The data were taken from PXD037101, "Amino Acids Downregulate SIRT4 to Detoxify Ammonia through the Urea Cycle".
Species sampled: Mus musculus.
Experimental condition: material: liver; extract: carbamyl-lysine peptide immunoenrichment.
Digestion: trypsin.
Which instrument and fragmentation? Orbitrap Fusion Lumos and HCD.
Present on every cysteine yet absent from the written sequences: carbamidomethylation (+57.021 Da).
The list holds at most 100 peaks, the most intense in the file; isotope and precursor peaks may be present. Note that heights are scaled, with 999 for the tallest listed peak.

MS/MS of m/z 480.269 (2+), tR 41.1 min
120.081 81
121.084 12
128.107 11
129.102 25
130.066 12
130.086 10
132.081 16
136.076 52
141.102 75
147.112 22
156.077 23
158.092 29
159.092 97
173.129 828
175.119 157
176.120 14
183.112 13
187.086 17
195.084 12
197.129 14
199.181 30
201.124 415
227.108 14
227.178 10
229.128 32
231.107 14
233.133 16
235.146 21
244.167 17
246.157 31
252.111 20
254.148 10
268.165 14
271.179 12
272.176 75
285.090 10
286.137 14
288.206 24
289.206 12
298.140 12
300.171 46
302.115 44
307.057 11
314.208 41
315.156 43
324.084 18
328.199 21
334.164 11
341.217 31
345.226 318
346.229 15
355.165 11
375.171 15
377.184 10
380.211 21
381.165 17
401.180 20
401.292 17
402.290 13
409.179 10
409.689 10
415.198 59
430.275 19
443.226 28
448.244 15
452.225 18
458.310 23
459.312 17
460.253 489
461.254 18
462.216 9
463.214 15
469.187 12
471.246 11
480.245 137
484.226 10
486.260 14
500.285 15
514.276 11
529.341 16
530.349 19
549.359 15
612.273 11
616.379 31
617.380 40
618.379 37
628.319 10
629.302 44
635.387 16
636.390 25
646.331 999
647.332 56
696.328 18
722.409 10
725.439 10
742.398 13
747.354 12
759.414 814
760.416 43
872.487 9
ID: SLLWDVAR (prob. 99%)
Mods: none; Formula: C44H70N12O12; Explained intensity: 78%; Backbone bonds with an ion: 6 of 7; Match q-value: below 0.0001; Protein match: ATP-binding cassette sub-family C member 6 (Abcc6, Q9R1S7); Measured neutral mass: 958.523 Da
Peaks accounted for:
mz,ion
175.119,y1 +R
246.157,y2 +A
345.226,y3 +V
460.253,y4 +D
646.331,y5 +W
759.414,y6 +L
380.211,y6^2
201.124,b2 +SL
314.208,b3 +L
500.285,b4 +W
158.092,y1-17
229.128,y2-17
328.199,y3-17
443.226,y4-17
628.319,y5-18
629.302,y5-17
315.156,y5-17^2
742.398,y6-17
183.112,b2-18
173.129,a2
199.181,internal LL-28
227.178,internal LL
272.176,internal LW-28
300.171,internal LW
302.115,internal WD
401.180,internal WDV
415.198,internal LWD
159.092,imm(W)
176.120,y1 isotope
346.229,y3 isotope
461.254,y4 isotope
647.332,y5 isotope
760.416,y6 isotope